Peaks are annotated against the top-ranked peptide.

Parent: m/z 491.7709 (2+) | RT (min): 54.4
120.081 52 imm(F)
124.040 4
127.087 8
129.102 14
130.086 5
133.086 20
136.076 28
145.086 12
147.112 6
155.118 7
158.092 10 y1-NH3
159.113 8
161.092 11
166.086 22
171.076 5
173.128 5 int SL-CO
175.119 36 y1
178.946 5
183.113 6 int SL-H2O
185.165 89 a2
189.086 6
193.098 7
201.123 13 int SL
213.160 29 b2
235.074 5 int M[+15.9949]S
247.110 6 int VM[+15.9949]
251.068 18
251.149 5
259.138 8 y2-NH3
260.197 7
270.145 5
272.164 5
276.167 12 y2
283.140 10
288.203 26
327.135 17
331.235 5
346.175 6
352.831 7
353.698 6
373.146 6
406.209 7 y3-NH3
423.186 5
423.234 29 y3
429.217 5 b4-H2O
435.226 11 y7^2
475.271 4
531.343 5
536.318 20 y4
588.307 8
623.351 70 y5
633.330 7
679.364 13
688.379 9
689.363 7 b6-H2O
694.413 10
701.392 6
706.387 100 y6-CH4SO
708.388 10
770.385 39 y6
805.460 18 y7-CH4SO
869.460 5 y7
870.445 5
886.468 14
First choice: LVM[+15.9949]SLFTR
Confidence: 99%
Close rivals: none close
Chemical formula: C44H75N11O12S
Precursor mass error: -4.6 ppm
Share of listed intensity explained: 60%
Bond coverage: 7 of 7

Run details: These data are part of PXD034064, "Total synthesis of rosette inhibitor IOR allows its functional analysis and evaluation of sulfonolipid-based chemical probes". Protein digestion was performed with trypsin.